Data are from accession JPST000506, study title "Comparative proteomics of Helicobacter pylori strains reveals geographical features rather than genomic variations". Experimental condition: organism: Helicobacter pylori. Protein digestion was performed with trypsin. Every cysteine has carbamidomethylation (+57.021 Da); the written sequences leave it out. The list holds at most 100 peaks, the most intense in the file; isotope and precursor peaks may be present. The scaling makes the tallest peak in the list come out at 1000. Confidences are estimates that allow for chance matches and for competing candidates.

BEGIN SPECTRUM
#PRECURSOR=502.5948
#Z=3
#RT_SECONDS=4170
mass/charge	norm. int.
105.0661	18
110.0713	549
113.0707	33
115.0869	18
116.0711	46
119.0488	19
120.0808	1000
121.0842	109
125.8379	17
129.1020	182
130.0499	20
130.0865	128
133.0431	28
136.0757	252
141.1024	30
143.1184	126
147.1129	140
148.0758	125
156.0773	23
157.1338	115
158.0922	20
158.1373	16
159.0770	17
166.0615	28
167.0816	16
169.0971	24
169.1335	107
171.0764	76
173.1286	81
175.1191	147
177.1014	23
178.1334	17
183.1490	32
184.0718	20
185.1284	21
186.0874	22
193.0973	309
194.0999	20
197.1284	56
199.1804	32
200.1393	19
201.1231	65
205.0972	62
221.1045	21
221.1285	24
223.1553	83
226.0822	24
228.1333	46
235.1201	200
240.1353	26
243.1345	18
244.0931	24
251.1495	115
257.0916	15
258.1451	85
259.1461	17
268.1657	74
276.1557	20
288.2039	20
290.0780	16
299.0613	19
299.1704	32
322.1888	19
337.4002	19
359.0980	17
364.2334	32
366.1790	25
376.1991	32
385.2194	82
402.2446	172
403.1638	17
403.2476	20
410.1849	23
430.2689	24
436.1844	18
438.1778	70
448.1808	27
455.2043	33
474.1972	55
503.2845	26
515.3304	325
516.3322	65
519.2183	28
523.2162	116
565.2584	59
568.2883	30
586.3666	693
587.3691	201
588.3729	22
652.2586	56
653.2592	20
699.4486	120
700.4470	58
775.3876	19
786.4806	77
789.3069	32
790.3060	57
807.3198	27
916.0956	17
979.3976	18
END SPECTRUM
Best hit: FGENASNSLALNLR
Estimated confidence: almost certain, 99%
Modifications: none
Chemical formula: C64H104N20O22
Precursor error: -0.6 ppm
Share of listed intensity explained: 44%
Bond coverage: 10 of 13
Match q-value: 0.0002
Taxon: Helicobacter pylori
Order not shown by the fragments: F1-G2, E3-N4, S6-N7
Identified fragments:
120.0808,imm. F
586.3666,y5
515.3304,y4
587.3691,y5 M+1
402.2446,y3
175.1191,y1
699.4486,y6
121.0842,imm. F M+1
385.2194,y3-NH3
786.4806,y7
516.3322,y4 M+1
205.0972,b2
700.4470,y6 M+1
790.3060,b8-NH3
789.3069,b8-H2O
299.1704,internal ALN
519.2183,b5
807.3198,b8
448.1808,b4
177.1014,a2
588.3729,y5 M+2
288.2039,y2
403.2476,y3 M+1
158.0922,y1-NH3